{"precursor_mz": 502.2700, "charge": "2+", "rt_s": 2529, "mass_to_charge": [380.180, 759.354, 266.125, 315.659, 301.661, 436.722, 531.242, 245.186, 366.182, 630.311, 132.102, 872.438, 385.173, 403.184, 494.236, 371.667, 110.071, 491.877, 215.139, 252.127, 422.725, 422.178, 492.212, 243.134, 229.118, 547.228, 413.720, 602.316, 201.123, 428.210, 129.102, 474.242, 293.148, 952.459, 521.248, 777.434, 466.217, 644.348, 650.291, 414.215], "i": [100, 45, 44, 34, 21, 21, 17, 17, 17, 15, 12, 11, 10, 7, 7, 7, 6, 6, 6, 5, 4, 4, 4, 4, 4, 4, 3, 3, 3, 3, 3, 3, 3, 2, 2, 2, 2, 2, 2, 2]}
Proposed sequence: HQHQVELI
Match confidence: 99%
Modified residues: none
Elemental formula: C44H70N14O13
Share of listed intensity explained: 80%
Cleavages seen: 6 of 7
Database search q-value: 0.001
Measured neutral mass: 1002.525 Da
Assigned peaks:
y1: 132.102
y2: 245.186
b2: 266.125
b3: 403.184
b4: 531.242
b5: 630.311
b5²⁺: 315.659
b6: 759.354
b6²⁺: 380.180
b7: 872.438
b7²⁺: 436.722
b3-H2O: 385.173
b6-NH3²⁺: 371.667
b7-NH3²⁺: 428.210
a5: 602.316
internal-VE-CO: 201.123
internal-EL-CO: 215.139
internal-VE: 229.118
internal-EL: 243.134
internal-HQVE: 494.236
imm. H: 110.071

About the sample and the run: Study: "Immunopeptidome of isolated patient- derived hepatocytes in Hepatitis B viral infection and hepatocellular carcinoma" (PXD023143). Sample organism: Homo sapiens. Sample conditions: extract: HLA-I bound peptides (immunoprecipitation). These are peptides measured without any protease digest. Peptides were fragmented with HCD and the spectra were recorded on Orbitrap Fusion Lumos.